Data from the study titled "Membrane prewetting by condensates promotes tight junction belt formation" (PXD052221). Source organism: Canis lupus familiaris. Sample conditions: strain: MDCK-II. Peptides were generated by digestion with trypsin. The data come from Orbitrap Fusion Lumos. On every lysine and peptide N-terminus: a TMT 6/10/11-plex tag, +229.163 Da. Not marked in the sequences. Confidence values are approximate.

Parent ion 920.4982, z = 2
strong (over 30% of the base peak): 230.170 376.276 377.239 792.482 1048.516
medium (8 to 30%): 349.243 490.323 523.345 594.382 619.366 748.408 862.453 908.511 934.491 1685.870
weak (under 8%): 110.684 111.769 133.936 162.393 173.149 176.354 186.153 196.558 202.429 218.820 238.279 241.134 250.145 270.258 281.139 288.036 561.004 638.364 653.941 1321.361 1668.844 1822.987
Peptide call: FLEENADPTAFK
ID confidence: 0.99
Mods: only the fixed ones; Monoisotopic mass: 1838.9820 Da; Explained intensity: 74%; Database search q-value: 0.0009; Protein: DNA-directed RNA polymerase subunit (POLR1A, A0A8C0MQB4); Taxon: Canis lupus; Order taken from the database: A6-D7, P8-T9
Labelled peaks: 230.170: whole tag | 349.243: a1 | 376.276: y1 | 377.239: b1 | 490.323: b2 | 523.345: y2 | 594.382: y3 | 619.366: b3 | 748.408: b4 | 792.482: y5 | 862.453: b5 | 1048.516: b7